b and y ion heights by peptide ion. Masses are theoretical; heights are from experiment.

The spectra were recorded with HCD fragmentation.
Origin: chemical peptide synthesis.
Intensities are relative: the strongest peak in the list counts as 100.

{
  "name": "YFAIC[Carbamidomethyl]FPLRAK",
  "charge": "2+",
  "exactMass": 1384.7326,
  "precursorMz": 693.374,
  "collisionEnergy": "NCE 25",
  "peak_list": [[147.1128, 4.0, "y1"], [218.1499, 5.0, "y2"], [311.1390, 61.0, "b2"], [374.2510, 7.0, "y3"], [382.1761, 96.0, "b3"], [446.2471, 9.0, "y7(2+)"], [487.3351, 3.0, "y4"], [495.2602, 16.0, "b4"], [502.7891, 24.0, "y8(2+)"], [538.3077, 74.0, "y9(2+)"], [584.3879, 54.0, "y5"], [584.8022, 2.0, "b9(2+)"], [611.8419, 29.0, "y10(2+)"], [620.3208, 2.0, "b10(2+)"], [655.2908, 7.0, "b5"], [731.4563, 47.0, "y6"], [802.3593, 6.0, "b6"], [891.4869, 100.0, "y7"], [1004.5710, 33.0, "y8"], [1075.6082, 48.0, "y9"], [1168.5972, 3.0, "b9"], [1222.6765, 2.0, "y10"], [1239.6343, 3.0, "b10"]]
}

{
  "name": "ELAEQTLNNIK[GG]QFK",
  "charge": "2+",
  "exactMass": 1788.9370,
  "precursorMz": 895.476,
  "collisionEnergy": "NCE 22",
  "peak_list": [[147.1128, 13.0, "y1"], [294.1812, 31.0, "y2"], [422.2398, 60.0, "y3"], [443.2137, 28.0, "b4"], [571.2722, 23.0, "b5"], [664.3777, 73.0, "y4"], [672.3199, 38.0, "b6"], [674.3726, 38.0, "y10(2+)"], [738.8939, 60.0, "y11(2+)"], [774.4125, 89.0, "y12(2+)"], [777.4617, 32.0, "y5"], [785.4039, 19.0, "b7"], [822.4230, 15.0, "b13(2+)"], [891.5047, 45.0, "y6"], [899.4469, 22.0, "b8"], [1005.5476, 100.0, "y7"], [1013.4898, 15.0, "b9"], [1118.6317, 51.0, "y8"], [1126.5739, 42.0, "b10"], [1219.6793, 91.0, "y9"], [1347.7379, 43.0, "y10"], [1368.7118, 31.0, "b11"], [1476.7805, 15.0, "y11"], [1496.7704, 29.0, "b12"]]
}

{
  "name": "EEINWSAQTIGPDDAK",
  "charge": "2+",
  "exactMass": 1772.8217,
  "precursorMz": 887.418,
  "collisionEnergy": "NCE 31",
  "peak_list": [[147.1128, 5.0, "y1"], [218.1499, 12.0, "y2"], [259.0925, 38.0, "b2"], [333.1768, 8.0, "y3"], [372.1765, 8.0, "b3"], [448.2038, 1.0, "y4"], [486.2195, 9.0, "b4"], [545.2566, 25.0, "y5"], [602.2780, 100.0, "y6"], [672.2988, 6.0, "b5"], [715.3621, 26.0, "y7"], [759.3308, 2.0, "b6"], [816.4098, 30.0, "y8"], [830.3679, 1.0, "b7"], [944.4683, 12.0, "y9"], [1015.5055, 32.0, "y10"], [1102.5375, 65.0, "y11"], [1288.6168, 17.0, "y12"], [1402.6598, 13.0, "y13"]]
}

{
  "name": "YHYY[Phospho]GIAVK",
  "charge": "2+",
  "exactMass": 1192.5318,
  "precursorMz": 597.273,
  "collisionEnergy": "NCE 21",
  "peak_list": [[147.1128, 19.0, "y1"], [246.1812, 9.0, "y2"], [301.1295, 73.0, "b2"], [317.2183, 6.0, "y3"], [464.1928, 10.0, "b3"], [474.6862, 2.0, "b7(2+)"], [487.3239, 2.0, "y5"], [515.7415, 49.0, "y8(2+)"], [730.3535, 14.0, "y6"], [877.3280, 8.0, "b6"], [893.4169, 100.0, "y7"], [948.3652, 17.0, "b7"], [1047.4336, 23.0, "b8"]]
}

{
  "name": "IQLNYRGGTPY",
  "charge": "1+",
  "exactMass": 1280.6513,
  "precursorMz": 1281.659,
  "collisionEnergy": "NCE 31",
  "peak_list": [[242.1499, 69.0, "b2"], [279.1339, 29.0, "y2"], [355.2340, 23.0, "b3"], [380.1816, 4.0, "y3"], [469.2769, 29.0, "b4"], [650.3256, 20.0, "y6"], [788.4413, 100.0, "b6"], [813.3890, 27.0, "y7"], [845.4628, 15.0, "b7"], [902.4843, 12.0, "b8"], [927.4319, 11.0, "y8"], [1003.5320, 35.0, "b9"], [1040.5160, 11.0, "y9"], [1100.5847, 9.0, "b10"], [1168.5746, 5.0, "y10"]]
}

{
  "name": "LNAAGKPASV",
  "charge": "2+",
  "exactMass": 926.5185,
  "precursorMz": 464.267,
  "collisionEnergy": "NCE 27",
  "peak_list": [[118.0863, 10.0, "y1"], [205.1183, 9.0, "y2"], [228.1343, 83.0, "b2"], [299.1714, 36.0, "b3"], [350.7030, 4.0, "y8(2+)"], [370.2085, 8.0, "b4"], [373.2082, 24.0, "y4"], [407.7245, 14.0, "y9(2+)"], [501.3031, 4.0, "y5"], [558.3246, 79.0, "y6"], [629.3617, 58.0, "y7"], [700.3988, 100.0, "y8"], [723.4148, 3.0, "b8"], [810.4468, 4.0, "b9"], [814.4418, 27.0, "y9"]]
}

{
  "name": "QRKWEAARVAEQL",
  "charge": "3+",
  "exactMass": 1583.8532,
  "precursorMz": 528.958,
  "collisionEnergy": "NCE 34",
  "peak_list": [[132.1019, 23.0, "y1"], [260.1605, 2.0, "y2"], [285.1670, 3.0, "b2"], [300.1743, 4.0, "b4(2+)"], [364.6956, 4.0, "b5(2+)"], [400.2141, 1.0, "b6(2+)"], [413.2619, 6.0, "b3"], [429.2456, 1.0, "y8(2+)"], [513.7832, 10.0, "b8(2+)"], [563.3174, 4.0, "b9(2+)"], [598.8360, 17.0, "b10(2+)"], [599.3412, 12.0, "b4"], [663.3573, 100.0, "b11(2+)"], [727.3866, 38.0, "b12(2+)"], [728.3839, 12.0, "b5"], [786.4468, 2.0, "y7"], [857.4839, 3.0, "y8"]]
}

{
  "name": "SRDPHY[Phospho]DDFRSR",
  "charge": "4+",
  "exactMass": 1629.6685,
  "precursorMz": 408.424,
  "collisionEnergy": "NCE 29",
  "peak_list": [[175.1190, 2.0, "y1"], [244.1404, 6.0, "b2"], [262.1510, 5.0, "y2"], [283.1639, 100.0, "y4(2+)"], [297.1432, 3.0, "b5(2+)"], [340.6774, 6.0, "y5(2+)"], [359.1674, 69.0, "b3"], [392.4925, 15.0, "y8(3+)"], [398.1908, 3.0, "y6(2+)"], [418.6580, 1.0, "b6(2+)"], [424.8434, 31.0, "y9(3+)"], [456.2201, 1.0, "b4"], [476.1714, 4.0, "b7(2+)"], [519.7057, 16.0, "y7(2+)"], [533.6849, 8.0, "b8(2+)"], [565.3205, 2.0, "y4"], [588.2351, 18.0, "y8(2+)"], [593.2791, 2.0, "b5"], [1038.4041, 1.0, "y7"]]
}

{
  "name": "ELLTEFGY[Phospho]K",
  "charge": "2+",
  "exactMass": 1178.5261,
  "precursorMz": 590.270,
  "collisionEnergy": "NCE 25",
  "peak_list": [[147.1128, 7.0, "y1"], [243.1339, 41.0, "b2"], [356.2180, 6.0, "b3"], [390.1425, 5.0, "y2"], [412.6649, 7.0, "y6(2+)"], [447.1639, 34.0, "y3"], [457.2657, 2.0, "b4"], [469.2070, 24.0, "y7(2+)"], [525.7490, 2.0, "y8(2+)"], [594.2324, 64.0, "y4"], [723.2750, 42.0, "y5"], [824.3226, 100.0, "y6"], [937.4067, 56.0, "y7"], [1050.4907, 1.0, "y8"]]
}

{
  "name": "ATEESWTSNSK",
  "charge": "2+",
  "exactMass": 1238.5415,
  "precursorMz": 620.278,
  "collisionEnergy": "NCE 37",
  "peak_list": [[147.1128, 10.0, "y1"], [173.0921, 39.0, "b2"], [234.1448, 32.0, "y2"], [302.1347, 7.0, "b3"], [348.1878, 38.0, "y3"], [431.1772, 3.0, "b4"], [435.2198, 78.0, "y4"], [536.2675, 100.0, "y5"], [722.3468, 43.0, "y6"], [809.3788, 71.0, "y7"], [938.4214, 38.0, "y8"], [1067.4640, 27.0, "y9"], [1168.5117, 1.0, "y10"]]
}

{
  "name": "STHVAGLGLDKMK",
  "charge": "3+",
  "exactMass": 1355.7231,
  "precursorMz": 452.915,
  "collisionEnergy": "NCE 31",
  "peak_list": [[147.1128, 50.0, "y1"], [189.0870, 8.0, "b2"], [278.1533, 26.0, "y2"], [317.6833, 18.0, "y5(2+)"], [326.1459, 46.0, "b3"], [346.1940, 40.0, "y6(2+)"], [402.7360, 7.0, "y7(2+)"], [406.2483, 27.0, "y3"], [425.2143, 33.0, "b4"], [431.2468, 10.0, "y8(2+)"], [466.7653, 16.0, "y9(2+)"], [496.2514, 16.0, "b5"], [516.2995, 12.0, "y10(2+)"], [521.2752, 99.0, "y4"], [540.2958, 5.0, "b11(2+)"], [553.2729, 81.0, "b6"], [584.8290, 27.0, "y11(2+)"], [605.8161, 4.0, "b12(2+)"], [634.3593, 27.0, "y5"], [635.3528, 9.0, "y12(2+)"], [666.3569, 12.0, "b7"], [691.3807, 100.0, "y6"], [723.3784, 40.0, "b8"], [804.4648, 8.0, "y7"], [861.4863, 9.0, "y8"], [932.5234, 14.0, "y9"], [951.4894, 4.0, "b10"]]
}

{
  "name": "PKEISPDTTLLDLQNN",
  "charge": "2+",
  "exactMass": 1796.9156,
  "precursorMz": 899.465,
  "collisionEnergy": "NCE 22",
  "peak_list": [[133.0608, 5.1, "y1"], [226.1550, 11.9, "b2"], [247.1037, 50.8, "y2"], [355.1976, 8.5, "b3"], [375.1623, 44.1, "y3"], [468.2816, 37.3, "b4"], [488.2463, 40.7, "y4"], [555.3137, 54.2, "b5"], [603.2733, 32.2, "y5"], [655.8455, 15.3, "b12(2+)"], [712.3876, 11.9, "b13(2+)"], [716.3574, 23.7, "y6"], [767.3934, 49.1, "b7"], [776.4169, 71.2, "b14(2+)"], [829.4414, 11.9, "y7"], [833.4384, 100.0, "b15(2+)"], [868.4411, 23.7, "b8"], [930.4891, 11.9, "y8"], [969.4888, 15.3, "b9"], [1031.5367, 15.3, "y9"], [1082.5729, 39.0, "b10"], [1195.6569, 61.0, "b11"], [1243.6165, 42.4, "y11"], [1310.6838, 44.1, "b12"], [1330.6486, 18.6, "y12"], [1423.7679, 39.0, "b13"], [1551.8264, 25.4, "b14"]]
}

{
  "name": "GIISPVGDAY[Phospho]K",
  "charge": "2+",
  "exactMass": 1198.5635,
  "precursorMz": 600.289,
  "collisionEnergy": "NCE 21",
  "peak_list": [[147.1128, 1.0, "y1"], [171.1128, 17.0, "b2"], [284.1969, 40.0, "b3"], [371.2289, 45.0, "b4"], [390.1425, 2.0, "y2"], [415.1782, 33.0, "y7(2+)"], [458.6942, 26.0, "y8(2+)"], [461.1796, 2.0, "y3"], [468.2816, 3.0, "b5"], [515.2363, 58.0, "y9(2+)"], [567.3501, 5.0, "b6"], [571.7783, 2.0, "y10(2+)"], [576.2065, 2.0, "y4"], [633.2280, 12.0, "y5"], [732.2964, 5.0, "y6"], [739.3985, 1.0, "b8"], [829.3492, 100.0, "y7"], [916.3812, 92.0, "y8"], [1029.4652, 24.0, "y9"], [1053.4652, 1.0, "b10"]]
}